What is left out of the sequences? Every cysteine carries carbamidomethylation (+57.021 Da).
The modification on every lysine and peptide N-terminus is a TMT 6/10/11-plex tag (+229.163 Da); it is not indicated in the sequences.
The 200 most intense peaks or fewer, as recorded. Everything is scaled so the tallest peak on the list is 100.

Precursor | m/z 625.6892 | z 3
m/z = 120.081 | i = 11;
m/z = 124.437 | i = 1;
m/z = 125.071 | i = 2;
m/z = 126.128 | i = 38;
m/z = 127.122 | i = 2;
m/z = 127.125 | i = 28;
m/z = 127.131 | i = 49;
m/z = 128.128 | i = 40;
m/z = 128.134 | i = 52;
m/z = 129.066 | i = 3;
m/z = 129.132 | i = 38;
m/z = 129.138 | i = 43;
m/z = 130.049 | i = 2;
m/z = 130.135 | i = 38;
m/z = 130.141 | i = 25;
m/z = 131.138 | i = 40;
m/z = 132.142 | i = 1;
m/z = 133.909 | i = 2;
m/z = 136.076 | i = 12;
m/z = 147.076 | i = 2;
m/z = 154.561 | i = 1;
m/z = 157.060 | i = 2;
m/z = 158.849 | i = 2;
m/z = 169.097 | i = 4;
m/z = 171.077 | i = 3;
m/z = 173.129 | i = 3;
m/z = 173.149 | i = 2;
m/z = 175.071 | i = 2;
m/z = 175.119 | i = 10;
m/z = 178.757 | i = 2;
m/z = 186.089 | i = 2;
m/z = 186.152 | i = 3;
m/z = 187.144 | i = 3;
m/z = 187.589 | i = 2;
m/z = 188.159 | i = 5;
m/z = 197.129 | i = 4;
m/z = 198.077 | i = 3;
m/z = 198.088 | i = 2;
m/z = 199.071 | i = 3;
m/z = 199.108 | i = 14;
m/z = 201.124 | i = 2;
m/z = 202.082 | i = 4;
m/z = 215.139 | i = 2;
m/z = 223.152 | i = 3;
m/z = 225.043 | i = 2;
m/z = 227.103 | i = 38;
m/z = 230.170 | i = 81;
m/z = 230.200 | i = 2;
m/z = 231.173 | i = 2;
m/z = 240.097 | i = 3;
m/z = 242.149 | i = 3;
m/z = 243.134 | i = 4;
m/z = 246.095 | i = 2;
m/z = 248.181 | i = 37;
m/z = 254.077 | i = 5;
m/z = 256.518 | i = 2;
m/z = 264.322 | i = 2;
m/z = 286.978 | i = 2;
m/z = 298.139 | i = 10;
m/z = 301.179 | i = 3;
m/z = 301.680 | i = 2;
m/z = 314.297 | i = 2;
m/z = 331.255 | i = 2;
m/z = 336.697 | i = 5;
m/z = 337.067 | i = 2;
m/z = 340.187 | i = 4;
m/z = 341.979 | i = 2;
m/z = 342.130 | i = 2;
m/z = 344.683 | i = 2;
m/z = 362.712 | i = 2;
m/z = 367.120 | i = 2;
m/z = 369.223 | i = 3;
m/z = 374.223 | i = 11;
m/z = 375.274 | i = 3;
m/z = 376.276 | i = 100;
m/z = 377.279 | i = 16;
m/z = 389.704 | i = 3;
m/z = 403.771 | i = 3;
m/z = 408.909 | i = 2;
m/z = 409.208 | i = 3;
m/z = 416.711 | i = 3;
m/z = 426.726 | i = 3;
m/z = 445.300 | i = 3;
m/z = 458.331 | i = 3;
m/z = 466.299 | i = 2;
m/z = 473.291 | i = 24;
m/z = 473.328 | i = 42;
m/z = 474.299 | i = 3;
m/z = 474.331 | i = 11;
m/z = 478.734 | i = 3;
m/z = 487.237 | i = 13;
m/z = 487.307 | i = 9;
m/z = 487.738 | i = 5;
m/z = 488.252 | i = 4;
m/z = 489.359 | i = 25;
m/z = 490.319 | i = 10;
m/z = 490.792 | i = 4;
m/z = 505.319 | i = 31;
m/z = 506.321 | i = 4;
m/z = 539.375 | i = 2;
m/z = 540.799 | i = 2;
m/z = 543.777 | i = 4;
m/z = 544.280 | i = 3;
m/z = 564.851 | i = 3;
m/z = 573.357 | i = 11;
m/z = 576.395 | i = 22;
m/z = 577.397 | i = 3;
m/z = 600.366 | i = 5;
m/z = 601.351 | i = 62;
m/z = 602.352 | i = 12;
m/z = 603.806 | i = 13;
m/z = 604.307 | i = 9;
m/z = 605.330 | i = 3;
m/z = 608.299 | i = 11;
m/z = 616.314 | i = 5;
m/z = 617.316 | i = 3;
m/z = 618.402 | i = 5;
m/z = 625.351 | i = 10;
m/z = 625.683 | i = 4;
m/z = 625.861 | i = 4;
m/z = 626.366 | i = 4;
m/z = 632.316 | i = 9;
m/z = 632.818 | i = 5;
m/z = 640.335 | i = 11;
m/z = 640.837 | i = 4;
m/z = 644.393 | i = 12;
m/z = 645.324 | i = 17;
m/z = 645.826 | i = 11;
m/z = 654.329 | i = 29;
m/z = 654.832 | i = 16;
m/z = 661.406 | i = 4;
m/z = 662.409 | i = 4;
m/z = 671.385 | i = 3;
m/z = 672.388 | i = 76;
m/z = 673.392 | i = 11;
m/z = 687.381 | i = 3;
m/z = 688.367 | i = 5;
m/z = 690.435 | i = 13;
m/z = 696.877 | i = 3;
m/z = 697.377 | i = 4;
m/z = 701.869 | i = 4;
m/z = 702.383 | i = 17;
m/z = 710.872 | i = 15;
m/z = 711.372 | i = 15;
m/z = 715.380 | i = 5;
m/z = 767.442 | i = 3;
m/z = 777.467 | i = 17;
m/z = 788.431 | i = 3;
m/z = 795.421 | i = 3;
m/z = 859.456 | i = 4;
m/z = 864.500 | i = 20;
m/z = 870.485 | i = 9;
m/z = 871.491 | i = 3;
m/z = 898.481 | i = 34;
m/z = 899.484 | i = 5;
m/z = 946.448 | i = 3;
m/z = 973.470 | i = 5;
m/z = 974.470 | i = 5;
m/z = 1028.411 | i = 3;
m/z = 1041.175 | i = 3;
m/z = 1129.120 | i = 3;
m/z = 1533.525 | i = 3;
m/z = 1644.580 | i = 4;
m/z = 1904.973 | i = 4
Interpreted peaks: reporter 126.128, reporter 127.122, reporter 127.125, reporter 127.131, reporter 128.128, reporter 128.134, reporter 129.132, reporter 129.138, reporter 130.135, reporter 130.141, reporter 131.138, reporter 13C 132.142, tag ion 230.170, tag ion 13C 231.173, internal-APE 298.139, internal-PEI 340.187, b_2 374.223, y_1 376.276, y_1 13C 377.279, a_3 445.300, b_3 473.291, b_3 13C 474.299, y_2 489.359, a_4 573.357, y_3 576.395, y_3 13C 577.397, b_4 601.351, b_4 13C 602.352, a_5 644.393, b_5 672.388, b_5 13C 673.392, y_4 690.435, y_5 777.467, y_6 864.500, a_7 870.485, a_7 13C 871.491, b_7 898.481, b_7 13C 899.484
Candidates: {"GSVQAPEISSNSIK": "99%"}
Mods: only the fixed ones
Monoisotopic mass: 1874.0515 Da
Cleavages seen: 11 of 13
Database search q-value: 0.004
From protein: Histone-lysine N-methyltransferase SETD2 (SETD2, Q9BYW2)
Protein positions: 1365-1378
Residues the ladder does not order: G1-S2, P6-E7

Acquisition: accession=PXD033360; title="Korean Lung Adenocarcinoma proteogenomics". Biological source: Homo sapiens. Digested with trypsin. Fragmentation was carried out by HCD, with Q Exactive as the instrument.